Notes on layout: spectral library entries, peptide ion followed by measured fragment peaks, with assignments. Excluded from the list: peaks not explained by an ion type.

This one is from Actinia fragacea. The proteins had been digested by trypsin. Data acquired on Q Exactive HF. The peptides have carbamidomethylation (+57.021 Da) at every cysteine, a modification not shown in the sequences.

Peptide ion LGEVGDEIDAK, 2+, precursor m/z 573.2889
102.055	40 "Imm-E"
129.102	63 "y1-H2O"
130.086	24 "y1-NH3"
147.112	63 "y1"
171.112	67 "b2"
201.123	25 "y2-NH3"
218.149	38 "y2"
300.154	64 "b3"
333.176	31 "y3"
446.259	19 "y4"
575.301	21 "y5"
747.349	100 "y7"
846.416	42 "y8"
1032.482	54 "y10"
Posterior probability: 0.99

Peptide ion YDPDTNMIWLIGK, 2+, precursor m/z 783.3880
129.102	18 "y1-H2O"
136.075	64 "Imm-Y"
147.112	13 "y1"
185.092	22 "internal-DP-CO"
186.123	13 "y2-H2O"
204.134	100 "y2"
213.086	52 "internal-DP"
251.102	36 "a2"
279.097	27 "b2"
300.170	12 "internal-IW"
314.133	21 "internal-PDT"
317.217	45 "y3"
359.173	6 "internal-NMI"
413.253	8 "internal-IWL"
428.176	16 "internal-PDTN"
430.301	31 "y4"
559.216	29 "internal-PDTNM"
616.380	57 "y5"
635.335	26 "y11-H2O^2+"
644.341	60 "y11^2+"
672.300	25 "internal-PDTNMI"
729.463	33 "y6"
860.503	22 "y7"
974.547	23 "y8"
1075.593	39 "y9"
1190.620	33 "y10"
1287.674	31 "y11"
Posterior probability: 0.99

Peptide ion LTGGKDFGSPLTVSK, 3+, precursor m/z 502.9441
120.081	32 "Imm-F"
129.102	100 "y1-H2O"
130.086	21 "y1-NH3"
147.113	42 "y1"
187.144	39 "a2"
215.139	25 "b2"
234.144	29 "y2"
333.212	13 "y3"
434.260	18 "y4"
644.396	33 "y6"
646.846	17 "y13^2+"
697.368	17 "y14^2+"
788.448	24 "y8"
1050.541	14 "y10"
Posterior probability: 0.99